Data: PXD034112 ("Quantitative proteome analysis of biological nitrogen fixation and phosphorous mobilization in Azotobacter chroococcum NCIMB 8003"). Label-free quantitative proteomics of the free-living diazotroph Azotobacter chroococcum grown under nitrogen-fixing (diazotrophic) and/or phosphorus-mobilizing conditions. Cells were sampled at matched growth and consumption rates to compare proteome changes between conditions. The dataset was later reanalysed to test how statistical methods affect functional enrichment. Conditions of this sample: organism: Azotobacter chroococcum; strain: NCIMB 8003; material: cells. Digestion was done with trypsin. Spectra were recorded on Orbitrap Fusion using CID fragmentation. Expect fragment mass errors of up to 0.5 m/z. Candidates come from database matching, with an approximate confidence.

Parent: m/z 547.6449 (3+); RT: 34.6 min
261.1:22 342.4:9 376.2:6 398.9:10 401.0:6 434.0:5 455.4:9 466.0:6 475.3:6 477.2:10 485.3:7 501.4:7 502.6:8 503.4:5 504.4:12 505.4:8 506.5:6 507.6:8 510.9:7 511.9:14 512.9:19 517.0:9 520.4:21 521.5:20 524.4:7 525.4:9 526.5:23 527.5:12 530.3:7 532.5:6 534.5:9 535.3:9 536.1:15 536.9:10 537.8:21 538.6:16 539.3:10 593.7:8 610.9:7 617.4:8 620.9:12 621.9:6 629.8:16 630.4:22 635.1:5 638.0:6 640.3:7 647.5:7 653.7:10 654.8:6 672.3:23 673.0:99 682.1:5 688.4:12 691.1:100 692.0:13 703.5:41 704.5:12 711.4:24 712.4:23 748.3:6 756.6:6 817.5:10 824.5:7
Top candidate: SERGPIAIEAIKDNK (confidence 99%)
Modifications: none; Precursor mass error: +14.3 ppm; Share of listed intensity explained: 27%; Bonds covered: 9 of 14; Precursor neutral mass: 1639.913 Da; Residues the ladder does not order: S1-R3, G4-I6, N14-K15
Peak annotations:
261.1 22 y2+
342.4 9 n/a
376.2 6 y3+
398.9 10 n/a
401.0 6 n/a
434.0 5 n/a
455.4 9 n/a
466.0 6 y8++
475.3 6 n/a
477.2 10 n/a
485.3 7 n/a
501.4 7 y9++
502.6 8 n/a
503.4 5 n/a
504.4 12 y4+
505.4 8 n/a
506.5 6 n/a
507.6 8 n/a
510.9 7 n/a
511.9 14 n/a
512.9 19 b10++
517.0 9 n/a
520.4 21 n/a
521.5 20 n/a
524.4 7 n/a
525.4 9 n/a
526.5 23 n/a
527.5 12 n/a
530.3 7 n/a
532.5 6 n/a
534.5 9 n/a
535.3 9 n/a
536.1 15 n/a
536.9 10 n/a
537.8 21 n/a
538.6 16 n/a
539.3 10 n/a
593.7 8 n/a
610.9 7 n/a
617.4 8 y5+
620.9 12 n/a
621.9 6 n/a
629.8 16 n/a
630.4 22 n/a
635.1 5 y12++
638.0 6 n/a
640.3 7 b6+
647.5 7 n/a
653.7 10 n/a
654.8 6 n/a
672.3 23 n/a
673.0 99 n/a
682.1 5 n/a
688.4 12 y6+
691.1 100 b13++
692.0 13 n/a
703.5 41 n/a
704.5 12 n/a
711.4 24 b7+
712.4 23 n/a
748.3 6 n/a
756.6 6 n/a
817.5 10 y7+
824.5 7 b8+